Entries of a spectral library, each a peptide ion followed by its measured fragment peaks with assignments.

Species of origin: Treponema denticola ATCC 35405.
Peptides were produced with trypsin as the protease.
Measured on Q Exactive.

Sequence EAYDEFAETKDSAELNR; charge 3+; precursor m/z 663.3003
120.081 : 190 <immonium F>
129.102 : 336
130.086 : 47
136.076 : 999 <immonium Y>
147.113 : 71
155.082 : 156
169.134 : 54
173.092 : 226 <a2>
173.128 : 39
175.119 : 152 <y1>
183.076 : 89 <b2-H2O>
185.165 : 38
191.118 : 44 <int. FA-CO>
199.180 : 395
201.087 : 166 <b2>
205.101 : 38
207.112 : 45
217.082 : 63 <int. DE-CO>
217.137 : 39
219.113 : 81 <int. FA>
227.101 : 51
227.175 : 216
230.150 : 76 <int. TK>
233.094 : 98
245.077 : 243 <int. DE>
249.123 : 44 <int. EF-CO>
251.101 : 54 <int. YD-CO>
258.144 : 65
272.137 : 35 <y2-NH3>
276.155 : 82
277.119 : 44 <int. EF>
279.097 : 166 <int. YD>
318.145 : 38
330.143 : 38 <int. EFA-H2O>
346.140 : 56 <b3-H2O>
348.156 : 40 <int. EFA>
356.146 : 76
392.144 : 74 <int. DEF>
402.246 : 100 <y3>
408.139 : 77 <int. YDE>
415.160 : 57
461.167 : 52 <b4-H2O>
466.745 : 53 <y8²⁺>
502.251 : 343
503.245 : 73
517.266 : 53 <y9²⁺>
531.291 : 82 <y4>
572.784 : 47 <y10-H2O²⁺>
602.328 : 77 <y5>
617.307 : 75 <y11²⁺>
650.365 : 52
665.314 : 144
689.358 : 258 <y6>
690.840 : 44 <y12²⁺>
691.351 : 44
780.344 : 36
804.385 : 308 <y7>
867.372 : 63
932.481 : 127 <y8>
968.420 : 85
1033.528 : 157 <y9>
1099.463 : 96
1162.572 : 91 <y10>
1233.605 : 71 <y11>
Estimated confidence: 0.99

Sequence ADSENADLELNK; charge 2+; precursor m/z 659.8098
120.081 : 95
126.055 : 108
129.102 : 854 <y1-H2O>
130.086 : 210 <y1-NH3>
136.076 : 427
141.066 : 213
147.113 : 411 <y1>
158.092 : 76
159.076 : 130 <a2>
169.134 : 433
175.119 : 348
186.087 : 101
187.071 : 241 <b2>
189.087 : 129
197.128 : 260
198.123 : 75
199.072 : 87
201.123 : 122
217.082 : 159
226.118 : 399
226.153 : 77
229.118 : 116
230.149 : 83
243.132 : 104
244.129 : 93 <y2-NH3>
244.165 : 236
248.160 : 128
250.119 : 225
256.093 : 111 <b3-H2O>
256.130 : 76
258.144 : 95
261.156 : 269 <y2>
262.085 : 81
267.133 : 79
276.153 : 78
285.144 : 165
288.203 : 728
294.180 : 80
301.113 : 78
323.171 : 233
358.163 : 104
373.134 : 74
374.240 : 202 <y3>
403.231 : 88
422.282 : 146
449.274 : 109
503.282 : 119 <y4>
504.280 : 125
504.795 : 83
537.304 : 194
610.356 : 417
616.363 : 128 <y5>
641.355 : 187
650.390 : 122
731.393 : 100 <y6>
769.451 : 78
800.490 : 112
802.430 : 101 <y7>
859.467 : 80
879.526 : 90
897.539 : 999
916.479 : 123 <y8>
930.426 : 139
1122.651 : 301
Estimated confidence: 0.99

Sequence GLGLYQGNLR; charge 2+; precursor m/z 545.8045
120.081 : 353
129.102 : 426
130.086 : 121
136.076 : 734 <immonium Y>
143.118 : 999 <a2>
147.113 : 153
158.092 : 96 <y1-NH3>
159.092 : 106
159.113 : 80
169.097 : 45
171.113 : 465 <b2>
172.072 : 36 <int. GN>
175.119 : 362 <y1>
181.097 : 93
183.113 : 57
185.092 : 53
186.086 : 39 <int. QG>
187.071 : 49
187.108 : 38
191.118 : 39
193.097 : 45
197.128 : 36
200.139 : 53 <a3>
201.087 : 40
211.181 : 97
213.087 : 95
214.119 : 118
215.119 : 46
215.139 : 101
228.134 : 542 <b3>
234.145 : 43
239.175 : 81
240.134 : 53
243.133 : 47
249.160 : 63
258.143 : 47
261.160 : 43
271.176 : 64 <y2-NH3>
283.104 : 52
285.160 : 45
288.202 : 58 <y2>
289.154 : 39
292.129 : 103 <int. YQ>
295.212 : 50
300.129 : 36 <int. QGN>
313.223 : 116
314.135 : 38
333.189 : 68
346.176 : 45
368.194 : 38
385.219 : 59 <y3-NH3>
402.245 : 46 <y3>
442.244 : 54 <y4-NH3>
459.267 : 463 <y4>
569.317 : 78
570.300 : 185 <y5-NH3>
587.326 : 455 <y5>
715.351 : 46
733.363 : 60 <y6-NH3>
750.389 : 839 <y6>
778.418 : 36
863.474 : 79 <y7>
893.444 : 53
920.494 : 414 <y8>
Estimated confidence: 0.99

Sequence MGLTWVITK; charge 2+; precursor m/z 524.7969
120.081 : 523
127.086 : 84
128.107 : 144
129.102 : 665 <y1-H2O>
130.065 : 132
130.086 : 365 <y1-NH3>
132.081 : 84
136.076 : 305
143.118 : 188
147.113 : 658 <y1>
157.097 : 158
159.092 : 541 <immonium W>
161.074 : 280 <a2>
169.134 : 94
171.113 : 100
173.129 : 495
175.119 : 349
183.113 : 82
185.092 : 136
187.108 : 269
187.143 : 163
189.069 : 915 <b2>
197.129 : 108
199.181 : 146
201.123 : 317
215.104 : 78
215.139 : 254
229.119 : 89
230.150 : 138 <y2-H2O>
248.161 : 792 <y2>
254.150 : 124 <int. GLT-H2O>
258.163 : 234
260.139 : 274
270.146 : 83
272.160 : 209 <int. GLT>
286.155 : 435
288.134 : 999
302.154 : 200 <b3>
343.234 : 219 <y3-H2O>
361.244 : 698 <y3>
383.208 : 180 <int. LTW-H2O>
387.201 : 547 <int. TWV>
401.217 : 123 <int. LTW>
412.233 : 88
430.245 : 120
440.230 : 308
458.241 : 132 <int. GLTW>
460.313 : 377 <y4>
472.292 : 84
482.273 : 73
500.289 : 93 <int. LTWV>
511.299 : 83
529.313 : 92
539.299 : 169
557.310 : 141
635.322 : 104
646.391 : 280 <y5>
652.383 : 78
747.440 : 340 <y6>
773.451 : 79
822.403 : 157
917.545 : 215 <y8>
950.461 : 118
1060.569 : 74
Estimated confidence: 0.99